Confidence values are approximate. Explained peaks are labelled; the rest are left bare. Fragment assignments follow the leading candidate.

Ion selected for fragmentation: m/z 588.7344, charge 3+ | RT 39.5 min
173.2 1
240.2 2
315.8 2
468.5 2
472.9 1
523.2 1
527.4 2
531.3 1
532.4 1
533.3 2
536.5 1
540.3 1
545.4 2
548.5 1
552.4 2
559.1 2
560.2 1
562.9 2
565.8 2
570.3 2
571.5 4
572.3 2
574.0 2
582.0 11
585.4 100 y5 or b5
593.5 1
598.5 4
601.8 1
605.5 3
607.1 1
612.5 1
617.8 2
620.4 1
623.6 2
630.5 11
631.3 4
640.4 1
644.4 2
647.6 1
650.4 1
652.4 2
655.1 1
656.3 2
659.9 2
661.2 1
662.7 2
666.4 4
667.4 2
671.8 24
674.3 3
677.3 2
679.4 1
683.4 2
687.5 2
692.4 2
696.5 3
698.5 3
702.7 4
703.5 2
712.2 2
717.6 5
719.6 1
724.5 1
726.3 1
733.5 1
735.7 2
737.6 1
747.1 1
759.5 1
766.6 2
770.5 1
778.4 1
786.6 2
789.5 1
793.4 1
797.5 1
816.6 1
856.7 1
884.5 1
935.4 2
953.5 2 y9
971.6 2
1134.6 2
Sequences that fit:
1) AMLRLLIGVVLLLLVK 0.70

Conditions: The sample was prepared from Pogona vitticeps. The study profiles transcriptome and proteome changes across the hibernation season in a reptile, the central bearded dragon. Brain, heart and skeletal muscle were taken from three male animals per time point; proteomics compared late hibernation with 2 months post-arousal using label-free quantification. Protease for the digest: trypsin. The spectra were recorded on Orbitrap Fusion Lumos. Fragment tolerance: 0.5 m/z.